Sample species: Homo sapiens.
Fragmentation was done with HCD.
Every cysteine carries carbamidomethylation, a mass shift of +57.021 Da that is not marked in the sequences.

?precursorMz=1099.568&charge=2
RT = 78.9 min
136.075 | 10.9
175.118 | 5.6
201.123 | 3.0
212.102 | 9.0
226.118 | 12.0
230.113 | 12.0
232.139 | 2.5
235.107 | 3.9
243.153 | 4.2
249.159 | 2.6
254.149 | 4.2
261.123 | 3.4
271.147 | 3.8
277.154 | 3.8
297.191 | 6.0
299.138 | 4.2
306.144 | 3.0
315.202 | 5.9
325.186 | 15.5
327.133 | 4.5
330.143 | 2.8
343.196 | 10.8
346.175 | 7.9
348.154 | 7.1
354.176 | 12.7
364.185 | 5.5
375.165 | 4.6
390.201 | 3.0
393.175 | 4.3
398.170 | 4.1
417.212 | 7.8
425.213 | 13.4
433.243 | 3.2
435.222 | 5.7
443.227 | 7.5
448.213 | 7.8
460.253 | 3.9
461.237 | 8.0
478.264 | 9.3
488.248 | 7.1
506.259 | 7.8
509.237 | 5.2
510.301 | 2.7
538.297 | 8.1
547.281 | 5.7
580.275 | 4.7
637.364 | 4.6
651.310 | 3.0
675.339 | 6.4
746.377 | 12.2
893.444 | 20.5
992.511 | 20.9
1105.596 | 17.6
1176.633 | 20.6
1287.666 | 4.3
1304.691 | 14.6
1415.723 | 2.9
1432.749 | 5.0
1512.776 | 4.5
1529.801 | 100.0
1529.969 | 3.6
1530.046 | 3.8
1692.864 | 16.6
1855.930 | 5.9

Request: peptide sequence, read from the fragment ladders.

Charge 2+ and m/z 1099.568 put the neutral mass of the precursor at 2197.121 Da.

y series (read from the C-terminus; start 19.018, water plus a proton):
y1 175.118: +156.100 = R
y ion 448.213: +273.095 = a gap that may be C(+57.02) + L/I, or S + W (this step gives no order)
y ion 547.281: +99.068 = V
y ion 675.339: +128.058 = Q
y ion 746.377: +71.038 = A
y ion 893.444: +147.067 = F
y ion 992.511: +99.067 = V
y ion 1105.596: +113.085 = L/I
y ion 1176.633: +71.037 = A
y ion 1304.691: +128.058 = Q
y ion 1432.749: +128.058 = Q
y ion 1529.801: +97.052 = P
y ion 1692.864: +163.063 = Y
y ion 1855.930: +163.066 = Y
Going from the last y ion to the whole peptide (MH+): 342.20 = a gap that may be R + W (this step gives no order)

In the b series, reading runs from the N-terminus and begins at a proton (1.007):
b ion 230.113: +229.106 = a gap that may be Q + T (this step gives no order)
b ion 343.196: +113.083 = L/I
b ion 506.259: +163.063 = Y

Combined: [gap 229.106]LYYPQQALVFAQV[gap 273.095]R. These steps give only the mass of each gap. L stands for leucine or isoleucine, which have the same mass.

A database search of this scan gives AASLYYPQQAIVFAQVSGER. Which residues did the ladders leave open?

- AAS: calculated 229.106, observed 229.106
- SGE: calculated 273.096, observed 273.095
Calculated mass 2197.117 Da; observed 2197.121 Da.

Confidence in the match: high
Assigned peaks: 175.12 (y1+); 448.21 (y4+); 547.28 (y5+); 675.34 (y6+); 746.38 (y7+); 893.44 (y8+); 992.51 (y9+); 1105.60 (y10+); 1176.63 (y11+); 1304.69 (y12+); 1432.75 (y13+); 1529.80 (y14+); 1692.86 (y15+); 1855.93 (y16+); 230.11 (b3+); 343.20 (b4+); 506.26 (b5+); 1415.72 (y13-NH3+); 1512.78 (y14-NH3+); 212.10 (b3-H2O+); 325.19 (b4-H2O+); 488.25 (b5-H2O+); 651.31 (b6-H2O+); 1287.67 (b12-H2O+); 315.20 (a4+); 478.26 (a5+); 201.12 (int SL); 226.12 (int PQ); 249.16 (int LY-CO); 261.12 (int YP); 277.15 (int LY); 299.14 (int YY-CO); 327.13 (int YY); 346.18 (int SLY-H2O); 354.18 (int PQQ); 364.19 (int SLY); 425.21 (int PQQA); 435.22 (int ASLY); 538.30 (int PQQAI); 637.36 (int PQQAIV); 136.08 (immonium Y)